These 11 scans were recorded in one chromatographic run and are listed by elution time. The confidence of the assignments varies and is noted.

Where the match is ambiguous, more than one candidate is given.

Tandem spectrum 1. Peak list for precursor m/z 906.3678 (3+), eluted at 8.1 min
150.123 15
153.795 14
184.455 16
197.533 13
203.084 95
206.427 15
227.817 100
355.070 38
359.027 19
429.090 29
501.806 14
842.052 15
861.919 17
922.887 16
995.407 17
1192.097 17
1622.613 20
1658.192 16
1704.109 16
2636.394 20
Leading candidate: none found

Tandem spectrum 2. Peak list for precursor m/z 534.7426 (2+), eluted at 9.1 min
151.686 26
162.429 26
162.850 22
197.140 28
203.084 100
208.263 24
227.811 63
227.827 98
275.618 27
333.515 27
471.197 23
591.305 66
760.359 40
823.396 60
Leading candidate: NMDIEYQR (confidence 60%)
Peak labels: {"823.40": "y6+"}

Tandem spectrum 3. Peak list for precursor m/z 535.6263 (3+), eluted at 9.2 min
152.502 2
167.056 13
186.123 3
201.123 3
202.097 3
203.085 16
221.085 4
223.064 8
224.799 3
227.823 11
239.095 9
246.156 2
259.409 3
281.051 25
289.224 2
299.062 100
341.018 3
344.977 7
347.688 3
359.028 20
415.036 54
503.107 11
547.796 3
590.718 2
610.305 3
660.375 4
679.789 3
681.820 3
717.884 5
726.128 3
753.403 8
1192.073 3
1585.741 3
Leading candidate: VADLFGERKEELAK (confidence 60%)
Peak labels: {"201.12": "y2-NH3+", "660.38": "y11++", "717.88": "y12++", "753.40": "y13++"}

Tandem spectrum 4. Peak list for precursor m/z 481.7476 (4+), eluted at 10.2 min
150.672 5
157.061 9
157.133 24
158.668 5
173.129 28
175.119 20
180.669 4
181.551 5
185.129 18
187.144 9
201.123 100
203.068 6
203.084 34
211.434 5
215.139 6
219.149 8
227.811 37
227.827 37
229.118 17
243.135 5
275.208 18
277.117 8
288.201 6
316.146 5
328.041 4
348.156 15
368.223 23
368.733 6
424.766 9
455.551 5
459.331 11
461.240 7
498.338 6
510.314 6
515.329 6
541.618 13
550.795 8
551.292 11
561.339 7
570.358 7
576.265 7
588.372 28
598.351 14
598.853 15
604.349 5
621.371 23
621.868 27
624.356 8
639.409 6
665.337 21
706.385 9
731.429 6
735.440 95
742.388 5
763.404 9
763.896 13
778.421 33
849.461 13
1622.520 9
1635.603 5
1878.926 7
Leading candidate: SDVPDFRPGDTLNVHVR (confidence 80%)
Peak labels: {"175.12": "y1+", "203.07": "b2+", "510.31": "y4+", "541.62": "y14+++", "624.36": "y5+", "763.40": "y13++"}

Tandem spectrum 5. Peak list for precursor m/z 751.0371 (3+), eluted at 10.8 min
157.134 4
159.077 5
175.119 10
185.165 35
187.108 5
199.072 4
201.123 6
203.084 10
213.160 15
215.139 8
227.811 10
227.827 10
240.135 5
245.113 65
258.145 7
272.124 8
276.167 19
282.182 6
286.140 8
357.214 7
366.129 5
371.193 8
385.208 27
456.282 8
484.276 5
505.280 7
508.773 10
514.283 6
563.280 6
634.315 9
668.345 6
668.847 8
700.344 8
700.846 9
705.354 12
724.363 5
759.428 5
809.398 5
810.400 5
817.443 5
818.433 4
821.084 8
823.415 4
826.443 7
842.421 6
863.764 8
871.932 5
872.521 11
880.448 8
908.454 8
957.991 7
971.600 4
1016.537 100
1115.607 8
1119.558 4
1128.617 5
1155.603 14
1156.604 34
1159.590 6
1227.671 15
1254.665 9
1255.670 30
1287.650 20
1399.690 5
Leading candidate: GVYTNVYASHDQVETIIADR (confidence 55%)
Peak labels: {"175.12": "y1+", "634.32": "b6+", "809.40": "y14++", "817.44": "y7+", "1159.59": "y10+"}

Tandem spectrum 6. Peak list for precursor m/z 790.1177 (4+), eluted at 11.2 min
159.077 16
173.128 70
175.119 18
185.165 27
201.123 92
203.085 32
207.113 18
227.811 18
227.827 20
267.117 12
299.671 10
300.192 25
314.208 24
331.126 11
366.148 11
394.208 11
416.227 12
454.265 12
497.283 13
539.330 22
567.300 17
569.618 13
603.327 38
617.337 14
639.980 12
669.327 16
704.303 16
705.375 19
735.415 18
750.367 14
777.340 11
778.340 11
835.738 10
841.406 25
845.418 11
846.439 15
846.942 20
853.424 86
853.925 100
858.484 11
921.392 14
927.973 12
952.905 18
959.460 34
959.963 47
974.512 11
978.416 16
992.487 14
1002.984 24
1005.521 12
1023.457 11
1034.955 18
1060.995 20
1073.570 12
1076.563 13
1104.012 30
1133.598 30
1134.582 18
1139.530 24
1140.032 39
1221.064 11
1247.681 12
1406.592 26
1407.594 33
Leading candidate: ASFGTGDPGTGSFFTEKNGSFDFSVEGKQR (confidence 30%)
Peak labels: {"159.08": "b2+", "175.12": "y1+", "617.34": "y5+", "841.41": "y23+++", "921.39": "b19-NH3++"}

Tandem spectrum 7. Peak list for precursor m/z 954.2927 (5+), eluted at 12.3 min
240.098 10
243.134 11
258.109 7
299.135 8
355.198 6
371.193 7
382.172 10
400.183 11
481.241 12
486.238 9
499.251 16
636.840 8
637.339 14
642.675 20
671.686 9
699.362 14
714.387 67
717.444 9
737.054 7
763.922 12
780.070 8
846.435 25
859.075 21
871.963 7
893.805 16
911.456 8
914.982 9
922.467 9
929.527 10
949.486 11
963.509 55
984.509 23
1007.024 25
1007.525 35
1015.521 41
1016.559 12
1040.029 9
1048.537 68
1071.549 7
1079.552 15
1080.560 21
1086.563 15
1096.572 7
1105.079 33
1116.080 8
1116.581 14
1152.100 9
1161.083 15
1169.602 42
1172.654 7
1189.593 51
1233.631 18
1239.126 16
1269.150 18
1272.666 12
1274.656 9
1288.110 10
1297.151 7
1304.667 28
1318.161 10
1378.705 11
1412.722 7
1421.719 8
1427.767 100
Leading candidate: no confident match

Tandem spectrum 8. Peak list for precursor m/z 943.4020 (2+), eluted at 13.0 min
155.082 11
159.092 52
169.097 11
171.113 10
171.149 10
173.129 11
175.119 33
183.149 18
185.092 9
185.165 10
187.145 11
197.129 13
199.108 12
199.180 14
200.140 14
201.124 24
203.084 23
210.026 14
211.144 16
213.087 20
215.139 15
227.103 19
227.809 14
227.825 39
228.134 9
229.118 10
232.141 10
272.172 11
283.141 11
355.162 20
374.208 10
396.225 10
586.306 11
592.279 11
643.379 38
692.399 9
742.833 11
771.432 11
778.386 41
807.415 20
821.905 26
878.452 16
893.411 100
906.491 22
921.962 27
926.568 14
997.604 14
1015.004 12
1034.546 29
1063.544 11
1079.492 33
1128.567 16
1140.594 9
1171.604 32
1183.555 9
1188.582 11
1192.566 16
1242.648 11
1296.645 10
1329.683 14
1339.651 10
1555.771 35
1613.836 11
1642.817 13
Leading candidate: DDDNSFLWPGFSENSR (confidence 90%)
Bonds covered: 6 of 15
Order taken from the database: D1-S5, P9-F11, S12-S15
Peak labels: {"159.09": "imm. W", "175.12": "y1+", "592.28": "y5+", "893.41": "y8+", "1079.49": "y9+", "1192.57": "y10+", "1339.65": "y11+"}
Probable second peptide in the scan: LPDSGLRSPNMQWDFWSLSPESAHQVAYLMGPR [z=4] - b2+ 211.14, y2+ 272.17, y7+ 807.42, y8+ 906.49, y9+ 1034.55, y10+ 1171.60, y11+ 1242.65, b12+ 1296.65, y12+ 1329.68, y14+ 1555.77

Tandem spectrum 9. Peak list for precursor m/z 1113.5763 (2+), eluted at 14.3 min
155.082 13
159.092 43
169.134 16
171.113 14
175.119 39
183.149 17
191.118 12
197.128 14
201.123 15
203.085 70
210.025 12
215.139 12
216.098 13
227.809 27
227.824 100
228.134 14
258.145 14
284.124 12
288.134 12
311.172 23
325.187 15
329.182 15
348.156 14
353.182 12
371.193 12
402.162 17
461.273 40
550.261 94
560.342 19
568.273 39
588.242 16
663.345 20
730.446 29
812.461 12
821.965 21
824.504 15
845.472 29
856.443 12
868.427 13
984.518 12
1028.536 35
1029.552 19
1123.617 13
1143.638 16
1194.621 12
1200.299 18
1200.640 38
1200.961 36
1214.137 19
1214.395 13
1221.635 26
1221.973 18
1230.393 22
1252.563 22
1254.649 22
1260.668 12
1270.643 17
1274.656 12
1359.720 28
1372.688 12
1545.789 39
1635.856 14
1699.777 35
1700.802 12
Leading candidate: no reliable match

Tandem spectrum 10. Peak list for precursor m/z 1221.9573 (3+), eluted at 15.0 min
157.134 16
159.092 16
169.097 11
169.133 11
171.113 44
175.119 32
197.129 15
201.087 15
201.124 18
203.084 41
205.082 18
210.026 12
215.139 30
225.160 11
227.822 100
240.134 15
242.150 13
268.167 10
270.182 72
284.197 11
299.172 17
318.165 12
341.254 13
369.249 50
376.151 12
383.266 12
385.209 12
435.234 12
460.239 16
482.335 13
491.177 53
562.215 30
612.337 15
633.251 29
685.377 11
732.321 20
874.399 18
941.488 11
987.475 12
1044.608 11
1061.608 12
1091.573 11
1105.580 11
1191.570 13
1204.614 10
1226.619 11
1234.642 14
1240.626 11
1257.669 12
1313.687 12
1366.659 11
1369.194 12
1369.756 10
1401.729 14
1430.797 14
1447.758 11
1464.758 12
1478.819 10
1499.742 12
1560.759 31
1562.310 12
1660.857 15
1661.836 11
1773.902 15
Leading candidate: AVVVLDANGTVVYEELVKEITTEPDYDAAVAALGE (confidence 60%)
Peak labels: {"171.11": "b2+", "205.08": "y2+", "242.15": "int. AAV", "270.18": "b3+", "318.17": "y3+", "341.25": "a4+", "369.25": "b4+", "376.15": "int. PDY", "460.24": "y5+", "482.34": "b5+", "491.18": "int. PDYD", "562.22": "int. PDYDA", "612.34": "y7-H2O+", "633.25": "int. PDYDAA"}

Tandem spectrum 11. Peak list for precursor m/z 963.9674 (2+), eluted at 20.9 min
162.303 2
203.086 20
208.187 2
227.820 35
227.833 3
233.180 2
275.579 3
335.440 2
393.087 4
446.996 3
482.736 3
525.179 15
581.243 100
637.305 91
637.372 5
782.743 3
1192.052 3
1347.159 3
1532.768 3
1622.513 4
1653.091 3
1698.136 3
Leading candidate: not identified

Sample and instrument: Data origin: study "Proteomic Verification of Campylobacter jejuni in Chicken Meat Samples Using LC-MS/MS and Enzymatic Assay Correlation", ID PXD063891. Bacterial colonies isolated from retail chicken meat, screened with a chromogenic hippuricase assay for Campylobacter jejuni, were analysed by shotgun proteomics to verify species identity. Isolates with both positive and negative enzymatic results were included. Proteolysis was carried out with trypsin. The spectra were recorded on Orbitrap Exploris 240.